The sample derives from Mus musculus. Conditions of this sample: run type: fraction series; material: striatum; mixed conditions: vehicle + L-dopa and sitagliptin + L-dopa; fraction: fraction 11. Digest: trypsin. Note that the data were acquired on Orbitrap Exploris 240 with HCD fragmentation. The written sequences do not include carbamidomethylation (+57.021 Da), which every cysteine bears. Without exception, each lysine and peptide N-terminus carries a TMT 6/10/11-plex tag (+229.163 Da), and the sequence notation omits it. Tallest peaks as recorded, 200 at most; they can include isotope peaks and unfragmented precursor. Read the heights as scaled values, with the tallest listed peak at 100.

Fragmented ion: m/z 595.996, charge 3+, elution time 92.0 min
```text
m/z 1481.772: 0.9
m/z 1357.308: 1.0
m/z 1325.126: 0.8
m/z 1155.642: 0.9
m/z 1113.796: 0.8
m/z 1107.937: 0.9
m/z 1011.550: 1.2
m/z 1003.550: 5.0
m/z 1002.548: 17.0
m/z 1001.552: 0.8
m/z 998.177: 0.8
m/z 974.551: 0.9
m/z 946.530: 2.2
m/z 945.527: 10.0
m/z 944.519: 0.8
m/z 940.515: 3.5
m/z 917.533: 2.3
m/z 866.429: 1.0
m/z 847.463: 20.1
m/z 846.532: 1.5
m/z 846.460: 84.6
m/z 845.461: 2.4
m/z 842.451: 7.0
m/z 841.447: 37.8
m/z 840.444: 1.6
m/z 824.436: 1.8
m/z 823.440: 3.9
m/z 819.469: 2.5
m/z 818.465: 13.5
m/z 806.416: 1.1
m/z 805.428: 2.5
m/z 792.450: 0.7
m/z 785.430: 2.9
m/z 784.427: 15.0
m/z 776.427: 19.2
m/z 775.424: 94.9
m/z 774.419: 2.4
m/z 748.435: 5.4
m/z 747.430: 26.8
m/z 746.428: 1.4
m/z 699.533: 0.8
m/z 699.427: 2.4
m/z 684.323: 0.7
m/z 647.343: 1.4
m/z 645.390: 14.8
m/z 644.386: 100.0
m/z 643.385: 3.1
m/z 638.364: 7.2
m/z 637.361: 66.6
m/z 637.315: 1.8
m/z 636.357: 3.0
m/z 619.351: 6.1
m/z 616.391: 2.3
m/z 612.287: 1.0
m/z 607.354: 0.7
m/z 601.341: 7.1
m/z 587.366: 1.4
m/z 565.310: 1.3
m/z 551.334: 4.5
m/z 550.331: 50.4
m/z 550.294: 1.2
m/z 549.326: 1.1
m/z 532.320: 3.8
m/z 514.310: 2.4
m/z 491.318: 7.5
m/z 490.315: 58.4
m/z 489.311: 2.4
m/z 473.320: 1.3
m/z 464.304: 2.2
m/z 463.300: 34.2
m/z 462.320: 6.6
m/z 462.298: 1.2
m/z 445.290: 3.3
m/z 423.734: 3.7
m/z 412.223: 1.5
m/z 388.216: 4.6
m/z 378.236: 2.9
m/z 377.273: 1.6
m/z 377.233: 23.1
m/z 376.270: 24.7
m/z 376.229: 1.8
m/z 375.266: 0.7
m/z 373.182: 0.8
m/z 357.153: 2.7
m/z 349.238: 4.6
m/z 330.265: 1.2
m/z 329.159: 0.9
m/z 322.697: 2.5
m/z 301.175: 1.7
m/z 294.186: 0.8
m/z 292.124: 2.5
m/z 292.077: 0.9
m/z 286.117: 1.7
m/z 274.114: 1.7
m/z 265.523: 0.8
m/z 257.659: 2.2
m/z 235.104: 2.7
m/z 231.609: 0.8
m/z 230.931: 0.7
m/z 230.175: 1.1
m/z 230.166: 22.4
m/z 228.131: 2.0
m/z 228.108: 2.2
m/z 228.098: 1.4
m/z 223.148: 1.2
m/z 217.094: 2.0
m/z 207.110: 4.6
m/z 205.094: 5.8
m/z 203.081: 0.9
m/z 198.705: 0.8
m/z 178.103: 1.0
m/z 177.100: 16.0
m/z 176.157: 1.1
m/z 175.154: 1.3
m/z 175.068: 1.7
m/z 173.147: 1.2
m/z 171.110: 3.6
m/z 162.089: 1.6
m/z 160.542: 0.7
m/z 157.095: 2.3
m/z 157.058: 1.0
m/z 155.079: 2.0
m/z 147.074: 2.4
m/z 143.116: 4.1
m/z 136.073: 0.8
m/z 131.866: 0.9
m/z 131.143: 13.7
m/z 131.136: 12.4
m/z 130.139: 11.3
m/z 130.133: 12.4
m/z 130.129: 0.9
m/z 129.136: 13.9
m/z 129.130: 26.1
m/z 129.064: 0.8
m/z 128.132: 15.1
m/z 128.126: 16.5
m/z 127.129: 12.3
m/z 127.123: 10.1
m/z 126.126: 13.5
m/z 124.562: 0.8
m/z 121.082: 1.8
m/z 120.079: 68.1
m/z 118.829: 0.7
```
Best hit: FLPGMAVGFSSSK
Chance of being right: 0.99
Elemental formula: C77[13C]8H134N16[15N]2O21S; Theoretical neutral mass: 1784.9901 Da; Matched intensity: 92%; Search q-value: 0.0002; Protein match: Spermidine synthase (Srm, Q64674); Location: 136-148; Organism: Mus musculus; Neutral mass: 1784.966 Da; Residues whose order the peaks leave open: none
Peak identities: 376.270 y1 +K, 463.300 y2 +S, 550.331 y3 +S, 637.361 y4 +S, 784.427 y5 +F, 841.447 y6 +G, 940.515 y7 +V, 1011.550 y8 +A, 377.233 b1 +F, 490.315 b2 +L, 587.366 b3 +P, 644.386 b4 +G, 775.424 b5 +M, 846.460 b6 +A, 945.527 b7 +V, 1002.548 b8 +G, 445.290 y2-H2O, 223.148 y2-H2O 2+, 532.320 y3-H2O, 619.351 y4-H2O, 823.440 y6-H2O, 412.223 y6-H2O 2+, 349.238 a1, 462.320 a2, 616.391 a4, 747.430 a5, 818.465 a6, 917.533 a7, 974.551 a8, 143.116 int. AV-CO, 147.074 int. SS-CO, 155.079 int. PG, 157.058 int. SS-H2O, 157.095 int. VG, 171.110 int. AV, 175.068 int. SS, 177.100 int. GF-CO, 203.081 int. MA, 205.094 int. GF, 207.110 int. FS-CO, 217.094 int. FS-H2O, 228.131 int. AVG, 235.104 int. FS, 274.114 int. GFS-H2O, 286.117 int. PGM, 292.124 int. GFS, 357.153 int. PGMA, 120.079 imm(F), 230.166 intact tag, 126.126 tag reporter, 127.123 tag reporter, 127.129 tag reporter, 128.126 tag reporter, 128.132 tag reporter, 129.130 tag reporter, 129.136 tag reporter, 130.129 tag reporter, 130.133 tag reporter, 130.139 tag reporter, 131.136 tag reporter, 131.143 tag reporter, 121.082 imm(F) M+1, 178.103 int. GF-CO M+1, 377.273 y1 M+1, 378.236 b1 M+1, 464.304 y2 M+1, 491.318 b2 M+1, 551.334 y3 M+1, 638.364 y4 M+1, 645.390 b4 M+1, 748.435 a5 M+1, 776.427 b5 M+1, 785.430 y5 M+1, 819.469 a6 M+1, 824.436 y6-H2O M+1, 842.451 y6 M+1, 847.463 b6 M+1, 946.530 b7 M+1, 1003.550 b8 M+1